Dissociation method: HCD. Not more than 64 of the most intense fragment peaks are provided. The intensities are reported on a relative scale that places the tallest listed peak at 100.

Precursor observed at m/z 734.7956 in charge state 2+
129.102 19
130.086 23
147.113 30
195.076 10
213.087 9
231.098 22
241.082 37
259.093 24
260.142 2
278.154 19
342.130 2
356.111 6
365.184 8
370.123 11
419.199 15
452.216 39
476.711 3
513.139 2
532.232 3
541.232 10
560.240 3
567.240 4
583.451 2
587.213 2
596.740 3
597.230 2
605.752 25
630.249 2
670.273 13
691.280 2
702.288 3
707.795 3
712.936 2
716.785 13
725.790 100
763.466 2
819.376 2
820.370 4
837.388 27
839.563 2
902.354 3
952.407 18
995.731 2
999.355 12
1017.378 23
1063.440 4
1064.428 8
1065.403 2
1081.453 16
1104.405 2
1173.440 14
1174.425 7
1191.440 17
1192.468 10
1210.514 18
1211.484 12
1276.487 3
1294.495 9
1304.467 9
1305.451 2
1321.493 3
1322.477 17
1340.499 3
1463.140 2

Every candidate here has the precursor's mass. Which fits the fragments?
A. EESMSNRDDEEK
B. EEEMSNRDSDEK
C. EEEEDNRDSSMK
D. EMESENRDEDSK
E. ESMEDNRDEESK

C, EEEEDNRDSSMK. Matched b and y ions: 7 for A, 9 for B, 20 for C, 3 for D and 3 for E.

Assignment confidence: 0.99
Labelled peaks:
mz,ion
129.102,y1-H2O
130.086,y1-NH3
147.113,y1
231.098,a2
241.082,b2-H2O
259.093,b2
260.142,y2-H2O
278.154,y2
365.184,y3
370.123,b3-H2O
419.199,y7 2+
452.216,y4
476.711,y8 2+
532.232,y9-H2O 2+
541.232,y9 2+
567.240,y5
587.213,b10-H2O 2+
596.740,y10-H2O 2+
597.230,y10-NH3 2+
605.752,y10 2+
670.273,y11 2+
725.790,precursor-H2O 2+
819.376,y7-H2O
820.370,y7-NH3
837.388,y7
902.354,b7
952.407,y8
999.355,b8-H2O
1017.378,b8
1063.440,y9-H2O
1064.428,y9-NH3
1081.453,y9
1104.405,b9
1173.440,b10-H2O
1174.425,b10-NH3
1191.440,b10
1210.514,y10
1304.467,b11-H2O
1305.451,b11-NH3
1322.477,b11